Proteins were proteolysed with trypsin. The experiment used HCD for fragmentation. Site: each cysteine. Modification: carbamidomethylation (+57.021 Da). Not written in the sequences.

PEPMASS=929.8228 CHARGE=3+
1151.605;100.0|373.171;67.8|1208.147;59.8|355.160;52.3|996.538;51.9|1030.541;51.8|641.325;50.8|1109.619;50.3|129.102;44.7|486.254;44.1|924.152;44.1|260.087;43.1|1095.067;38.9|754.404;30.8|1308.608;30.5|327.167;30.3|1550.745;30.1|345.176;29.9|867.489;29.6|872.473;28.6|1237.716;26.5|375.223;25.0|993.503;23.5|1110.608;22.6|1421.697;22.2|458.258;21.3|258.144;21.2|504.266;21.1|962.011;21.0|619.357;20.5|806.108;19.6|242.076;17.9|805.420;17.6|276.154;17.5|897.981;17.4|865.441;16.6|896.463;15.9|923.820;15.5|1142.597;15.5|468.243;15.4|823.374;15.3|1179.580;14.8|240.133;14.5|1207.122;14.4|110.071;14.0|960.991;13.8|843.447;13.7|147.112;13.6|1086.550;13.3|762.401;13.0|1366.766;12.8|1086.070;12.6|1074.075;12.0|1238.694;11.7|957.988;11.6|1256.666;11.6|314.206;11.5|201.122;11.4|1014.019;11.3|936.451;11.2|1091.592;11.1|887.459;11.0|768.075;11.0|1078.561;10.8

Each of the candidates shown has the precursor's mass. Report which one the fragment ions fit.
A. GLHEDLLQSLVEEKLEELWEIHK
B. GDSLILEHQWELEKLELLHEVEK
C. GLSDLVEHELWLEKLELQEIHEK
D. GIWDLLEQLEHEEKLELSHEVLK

(B)
b and y ions with a match: 3 for A, 33 for B, 8 for C and 1 for D.

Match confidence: 0.99
What each peak is:
| m/z | ion |
|---|---|
| 110.071 | imm(H) |
| 129.102 | y1-H2O |
| 147.112 | y1 |
| 201.122 | int SL |
| 242.076 | b3-H2O |
| 258.144 | y2-H2O |
| 260.087 | b3 |
| 276.154 | y2 |
| 314.206 | int SLI |
| 345.176 | a4 |
| 355.160 | b4-H2O |
| 373.171 | b4 |
| 375.223 | y3 |
| 458.258 | a5 |
| 468.243 | b5-H2O |
| 486.254 | b5 |
| 504.266 | y4 |
| 619.357 | y10 2+ |
| 641.325 | y5 |
| 754.404 | y6 |
| 865.441 | b8 |
| 867.489 | y7 |
| 872.473 | y21 3+ |
| 887.459 | b15-H2O 2+ |
| 896.463 | b15 2+ |
| 897.981 | y14 2+ |
| 923.820 | p-H2O 3+ |
| 924.152 | p-NH3 3+ |
| 960.991 | b16 2+ |
| 962.011 | y15 2+ |
| 993.503 | b9 |
| 996.538 | y8 |
| 1030.541 | y16 2+ |
| 1074.075 | b18 2+ |
| 1086.070 | y17-H2O 2+ |
| 1086.550 | y17-NH3 2+ |
| 1091.592 | y9-H2O |
| 1095.067 | y17 2+ |
| 1109.619 | y9 |
| 1142.597 | b19 2+ |
| 1151.605 | y18 2+ |
| 1179.580 | b10 |
| 1207.122 | b20 2+ |
| 1208.147 | y19 2+ |
| 1237.716 | y10 |
| 1256.666 | b21 2+ |
| 1308.608 | b11 |
| 1366.766 | y11 |
| 1421.697 | b12 |
| 1550.745 | b13 |